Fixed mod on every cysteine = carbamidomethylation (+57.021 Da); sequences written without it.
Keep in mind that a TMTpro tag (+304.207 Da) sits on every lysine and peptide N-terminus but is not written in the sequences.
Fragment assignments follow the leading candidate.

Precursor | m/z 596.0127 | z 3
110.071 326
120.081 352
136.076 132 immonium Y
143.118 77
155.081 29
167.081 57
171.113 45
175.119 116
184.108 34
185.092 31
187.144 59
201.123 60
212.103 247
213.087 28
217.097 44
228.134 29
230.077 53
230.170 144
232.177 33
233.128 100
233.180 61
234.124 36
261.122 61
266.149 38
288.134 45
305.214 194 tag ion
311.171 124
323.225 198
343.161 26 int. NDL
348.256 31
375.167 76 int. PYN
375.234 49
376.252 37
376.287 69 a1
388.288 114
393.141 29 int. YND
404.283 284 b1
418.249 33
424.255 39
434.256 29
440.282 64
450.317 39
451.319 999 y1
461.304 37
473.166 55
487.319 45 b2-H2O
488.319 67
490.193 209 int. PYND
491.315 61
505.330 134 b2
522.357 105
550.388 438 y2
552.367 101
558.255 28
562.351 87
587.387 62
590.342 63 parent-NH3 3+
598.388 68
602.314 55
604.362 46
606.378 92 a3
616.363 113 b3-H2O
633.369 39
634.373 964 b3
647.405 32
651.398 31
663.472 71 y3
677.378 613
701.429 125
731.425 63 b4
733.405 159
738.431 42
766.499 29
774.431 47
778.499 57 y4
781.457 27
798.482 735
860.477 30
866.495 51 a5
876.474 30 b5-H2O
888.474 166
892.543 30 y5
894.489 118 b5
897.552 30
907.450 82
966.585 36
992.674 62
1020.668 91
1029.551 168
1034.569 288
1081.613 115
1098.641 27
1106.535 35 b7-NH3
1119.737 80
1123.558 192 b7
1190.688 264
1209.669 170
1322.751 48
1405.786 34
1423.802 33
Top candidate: VTEPYNDLVK
Confidence in the match: 0.99
Mass error: -0.4 ppm
Intensity explained: 38%
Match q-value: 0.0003
Protein match: Metal transporter CNNM4 (Cnnm4, P0C588)
Location: 345-354
Precursor neutral mass: 1785.016 Da

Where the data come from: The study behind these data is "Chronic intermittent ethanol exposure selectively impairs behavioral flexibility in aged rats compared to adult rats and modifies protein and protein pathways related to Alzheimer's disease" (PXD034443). Organism of origin: Rattus norvegicus. Experimental condition: material: hippocampus; time: young adult (8 weeks old at start); tmt mix: ethanol gavage and water gavage rats; fraction: 24. Peptides were generated by digestion with trypsin. For these measurements the instrument was Q Exactive HF.